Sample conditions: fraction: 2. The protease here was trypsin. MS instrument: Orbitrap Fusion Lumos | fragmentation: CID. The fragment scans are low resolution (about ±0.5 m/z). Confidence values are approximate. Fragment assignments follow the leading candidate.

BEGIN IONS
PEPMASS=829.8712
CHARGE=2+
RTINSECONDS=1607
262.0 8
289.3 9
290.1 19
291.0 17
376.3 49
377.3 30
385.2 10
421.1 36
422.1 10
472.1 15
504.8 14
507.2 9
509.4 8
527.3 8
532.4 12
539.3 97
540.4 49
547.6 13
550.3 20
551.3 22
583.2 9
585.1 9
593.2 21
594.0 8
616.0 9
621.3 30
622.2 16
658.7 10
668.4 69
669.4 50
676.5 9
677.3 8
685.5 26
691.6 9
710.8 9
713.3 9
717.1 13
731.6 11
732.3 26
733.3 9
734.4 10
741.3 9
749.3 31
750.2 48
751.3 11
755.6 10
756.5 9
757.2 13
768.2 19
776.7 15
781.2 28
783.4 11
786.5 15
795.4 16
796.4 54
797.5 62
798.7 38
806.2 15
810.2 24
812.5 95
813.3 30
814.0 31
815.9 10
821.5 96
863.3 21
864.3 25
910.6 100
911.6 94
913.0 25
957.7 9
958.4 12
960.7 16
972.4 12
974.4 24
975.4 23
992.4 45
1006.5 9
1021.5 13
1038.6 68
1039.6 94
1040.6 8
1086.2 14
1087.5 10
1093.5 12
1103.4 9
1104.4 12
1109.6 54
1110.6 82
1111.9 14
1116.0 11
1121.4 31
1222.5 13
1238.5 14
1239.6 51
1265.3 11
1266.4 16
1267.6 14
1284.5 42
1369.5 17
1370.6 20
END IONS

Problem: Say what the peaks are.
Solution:
mz,ion
376.3,y1 +K[+229.1629]
539.3,y2 +Y
668.4,y3 +E
796.4,y4 +Q
910.6,y5 +N
1038.6,y6 +Q
1109.6,y7 +A
1238.5,y8 +E
685.5,y9^2 +M
750.2,y10^2 +E
290.1,b2 +C[+57.0215]E
421.1,b3 +M
550.3,b4 +E
621.3,b5 +A
749.3,b6 +Q
863.3,b7 +N
732.3,b6-NH3
1103.4,b9-NH3
1266.4,b10-NH3
422.1,b3 13C
622.2,b5 13C
733.3,b6-NH3 13C
1267.6,b10-NH3 13C

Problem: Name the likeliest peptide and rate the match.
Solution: C[+57.0215]EMEAQNQEYK[+229.1629]
Chance of being right: 0.99

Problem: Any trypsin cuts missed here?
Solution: The peptide contains none.

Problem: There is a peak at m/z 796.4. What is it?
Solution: The ion y4 accounts for m/z 796.4: the last 4 residues (QEYK), charge 1+.